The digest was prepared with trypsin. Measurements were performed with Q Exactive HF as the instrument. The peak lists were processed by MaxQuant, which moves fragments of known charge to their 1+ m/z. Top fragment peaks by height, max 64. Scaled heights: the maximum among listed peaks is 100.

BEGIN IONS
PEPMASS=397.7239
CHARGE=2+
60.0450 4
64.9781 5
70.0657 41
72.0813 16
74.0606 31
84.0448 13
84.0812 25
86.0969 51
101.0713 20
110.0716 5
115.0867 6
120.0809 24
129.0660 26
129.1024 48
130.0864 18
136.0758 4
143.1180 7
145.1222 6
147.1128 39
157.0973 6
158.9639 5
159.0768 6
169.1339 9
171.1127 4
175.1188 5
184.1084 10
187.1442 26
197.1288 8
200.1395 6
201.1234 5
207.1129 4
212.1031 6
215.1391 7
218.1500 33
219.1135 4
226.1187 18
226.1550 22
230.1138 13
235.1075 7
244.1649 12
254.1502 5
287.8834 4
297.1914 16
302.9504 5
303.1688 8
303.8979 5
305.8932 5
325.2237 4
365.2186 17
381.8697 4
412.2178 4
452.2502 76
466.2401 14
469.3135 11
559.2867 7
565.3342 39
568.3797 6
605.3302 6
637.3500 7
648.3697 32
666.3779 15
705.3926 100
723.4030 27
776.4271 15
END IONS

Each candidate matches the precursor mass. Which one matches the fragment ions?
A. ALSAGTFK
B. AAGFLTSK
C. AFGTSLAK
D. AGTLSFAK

(D)
Count the b and y ions that match: 3 for A, 2 for B, 4 for C and 9 for D.

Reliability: 99%
Assigned peaks:
60.0450,immonium S
74.0606,immonium T
84.0812,immonium K-17
86.0969,immonium L/I
101.0713,a2
120.0809,immonium F
129.0660,b2
129.1024,y1-18
130.0864,y1-17
147.1128,y1
159.0768,internal GT
187.1442,internal TL-28
197.1288,internal TL-18
200.1395,y2-18
201.1234,y2-17
207.1129,internal SF-28
212.1031,b3-18
215.1391,internal TL
218.1500,y2
219.1135,internal FA
230.1138,b3
235.1075,internal SF
365.2186,y3
412.2178,b5-18
452.2502,y4
559.2867,b6-18
565.3342,y5
648.3697,y6-18
666.3779,y6
705.3926,y7-18
723.4030,y7